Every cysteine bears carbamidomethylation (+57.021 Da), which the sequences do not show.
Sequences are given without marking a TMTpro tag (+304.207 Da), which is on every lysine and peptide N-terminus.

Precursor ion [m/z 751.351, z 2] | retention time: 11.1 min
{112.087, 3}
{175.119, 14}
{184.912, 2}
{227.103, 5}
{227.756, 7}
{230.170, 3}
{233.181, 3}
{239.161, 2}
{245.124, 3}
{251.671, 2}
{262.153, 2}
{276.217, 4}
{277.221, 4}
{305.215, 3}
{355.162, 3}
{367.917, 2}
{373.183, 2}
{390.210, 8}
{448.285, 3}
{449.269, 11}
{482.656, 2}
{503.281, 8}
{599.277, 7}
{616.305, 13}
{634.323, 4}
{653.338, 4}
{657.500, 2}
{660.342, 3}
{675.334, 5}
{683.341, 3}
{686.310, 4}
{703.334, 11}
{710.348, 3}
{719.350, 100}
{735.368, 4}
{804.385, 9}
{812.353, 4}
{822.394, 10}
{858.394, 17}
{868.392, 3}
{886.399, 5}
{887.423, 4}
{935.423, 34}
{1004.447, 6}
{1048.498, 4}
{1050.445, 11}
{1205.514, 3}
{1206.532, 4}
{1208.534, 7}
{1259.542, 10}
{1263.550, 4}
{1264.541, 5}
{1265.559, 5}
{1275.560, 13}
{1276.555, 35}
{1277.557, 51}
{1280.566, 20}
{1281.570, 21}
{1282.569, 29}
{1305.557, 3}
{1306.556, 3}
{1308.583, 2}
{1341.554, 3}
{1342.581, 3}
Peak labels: imm R-NH3 (112.087), y1+ (175.119), y2-NH3+ (245.124), y2+ (262.153), cleaved tag (305.215), PEQ internal (355.162), y3-NH3+ (373.183), y3+ (390.210), b2-CH4SO+ (503.281), y5-NH3+ (599.277), y5+ (616.305), b3-CH4SO+ (634.323), y6-NH3+ (686.310), y6+ (703.334), precursor-CH4SO++ (719.350), b4-CH4SO+ (735.368), y7+ (804.385), b5-CH4SO+ (822.394), b5-H2O+ (868.392), b5+ (886.399), y8+ (935.423), b7-CH4SO+ (1048.498), y9+ (1050.445)
ID: M(+15.99)DMTSPEQSR (confidence 0.99)
Modifications: oxidation on M1; Calculated mass: 1500.6873 Da; Intensity explained: 45%; Backbone bonds with an ion: 8 of 9; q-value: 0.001; From protein: Chromosome alignment-maintaining phosphoprotein 1 (CHAMP1, Q96JM3); Species: Homo sapiens; Measured neutral mass: 1500.687 Da; Stretches of unproven order: P6-E7

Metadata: The sample under study is from Homo sapiens. Conditions of this sample: material: cells. The protease here was trypsin. Frag. method: HCD.